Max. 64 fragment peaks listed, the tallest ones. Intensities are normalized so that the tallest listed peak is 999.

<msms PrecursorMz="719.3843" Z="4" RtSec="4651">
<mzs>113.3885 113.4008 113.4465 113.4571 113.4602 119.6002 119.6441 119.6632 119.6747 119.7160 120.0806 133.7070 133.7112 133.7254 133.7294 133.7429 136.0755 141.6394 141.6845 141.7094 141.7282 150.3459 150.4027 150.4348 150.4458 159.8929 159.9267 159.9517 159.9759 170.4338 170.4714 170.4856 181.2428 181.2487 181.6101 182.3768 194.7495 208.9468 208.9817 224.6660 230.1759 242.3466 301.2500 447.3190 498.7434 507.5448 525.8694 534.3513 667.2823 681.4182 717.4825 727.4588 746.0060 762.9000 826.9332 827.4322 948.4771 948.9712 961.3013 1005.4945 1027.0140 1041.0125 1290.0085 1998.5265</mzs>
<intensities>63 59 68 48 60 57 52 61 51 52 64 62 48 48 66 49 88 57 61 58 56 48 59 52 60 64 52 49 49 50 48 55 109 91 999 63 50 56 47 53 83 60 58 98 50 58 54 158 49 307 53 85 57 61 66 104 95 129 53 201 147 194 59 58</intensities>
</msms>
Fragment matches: 447.3190: y2 +AK[TMT6plex], 534.3513: y3 +S, 681.4182: y4 +F, 727.4588: b5, 762.9000: b11(2+), 826.9332: b12(2+) +Q, 948.4771: b14(2+) +QD, 1005.4945: b15(2+) +N, 1041.0125: b16(2+) +A, 301.2500: a1, 120.0806: immonium F, 136.0755: immonium Y, 827.4322: b12(2+)+i, 948.9712: b14(2+)+i
Proposed peptide: [TMT6plex]-VILDGYGYREEQQDNAIFSAK[TMT6plex] 0.90
Modified residues: a TMT 6/10/11-plex tag on the N-terminus and a TMT 6/10/11-plex tag on K21
Chemical formula: C123[13C]8H202N30[15N]2O40
Calculated mass: 2873.4965 Da
Precursor mass error: +4.0 ppm
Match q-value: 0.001
Protein match: 2,3-bisphosphoglycerate-independent phosphoglycerate mutase (gpmI, Q8XDE9)
Taxon: Escherichia coli
Residues the ladder does not order: V1-G5, Y6-E11, Q13-D14, A20-K21

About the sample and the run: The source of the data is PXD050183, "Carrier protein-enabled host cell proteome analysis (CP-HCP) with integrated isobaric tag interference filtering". Sample organism: Escherichia coli. Sample conditions: strain: DH5-alpha; material: cell lysate digest; medium: LB broth. Digestion protease: trypsin. MS/MS on Orbitrap Fusion, fragmentation by HCD.